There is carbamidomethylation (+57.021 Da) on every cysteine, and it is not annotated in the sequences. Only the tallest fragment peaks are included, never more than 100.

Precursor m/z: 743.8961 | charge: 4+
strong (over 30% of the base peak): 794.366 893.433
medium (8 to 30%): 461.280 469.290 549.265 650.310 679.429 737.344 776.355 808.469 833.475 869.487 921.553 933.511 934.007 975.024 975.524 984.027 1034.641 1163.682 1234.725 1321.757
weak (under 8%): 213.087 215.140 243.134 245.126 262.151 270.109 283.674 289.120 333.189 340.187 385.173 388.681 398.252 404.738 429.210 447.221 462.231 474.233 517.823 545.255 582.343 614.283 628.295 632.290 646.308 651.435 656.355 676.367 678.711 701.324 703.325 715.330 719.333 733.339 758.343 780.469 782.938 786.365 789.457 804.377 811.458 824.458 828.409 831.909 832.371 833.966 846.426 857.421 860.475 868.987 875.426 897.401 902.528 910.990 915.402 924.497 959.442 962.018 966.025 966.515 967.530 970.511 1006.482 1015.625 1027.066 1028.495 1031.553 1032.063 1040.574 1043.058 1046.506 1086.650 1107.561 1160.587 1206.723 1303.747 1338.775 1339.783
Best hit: RQIAPIELLEASKDTAETLVGSTSEASR
Est. probability: 99%
PTMs: none; Formula: C125H214N36O47; Calculated mass: 2971.5462 Da; Precursor mass error: +3.1 ppm; Matched intensity: 79%; Species: Gibberella zeae; Order not fixed by the main ion series: R1-I3, K13-D14, T15-A16, S27-R28
Peaks accounted for:
internal TL 215.140
internal IE 243.134
y2-NH3+ 245.126
y2+ 262.151
b5++ 283.674
y3+ 333.189
internal PIE 340.187
y8-H2O++ 388.681
b3+ 398.252
b7++ 404.738
y9++ 447.221
b8++ 461.280
y4+ 462.231
b4+ 469.290
b9++ 517.823
y5+ 549.265
b10++ 582.343
y6+ 650.310
a6+ 651.435
b18+++ 656.355
b6+ 679.429
y7-H2O+ 719.333
y7+ 737.344
y8-H2O+ 776.355
b14++ 782.938
y8+ 794.366
b7+ 808.469
b15-H2O++ 824.458
b16-NH3++ 860.475
b16++ 868.987
b16++ 13C 869.487
y9-H2O+ 875.426
y9+ 893.433
b8+ 921.553
b17-H2O++ 924.497
b17++ 933.511
b17++ 13C 934.007
b18-H2O++ 975.024
b18-NH3++ 975.524
b18++ 984.027
b19-NH3++ 1032.063
b9+ 1034.641
b19++ 1040.574
y11+ 1107.561
b10+ 1163.682
a11+ 1206.723
b11+ 1234.725
b12-H2O+ 1303.747
b12+ 1321.757

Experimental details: The sample was sourced from Fusarium graminearum. Experimental condition: extract: stress granule-enriched fraction. Proteins were cut into peptides with trypsin. Recorded on Q Exactive.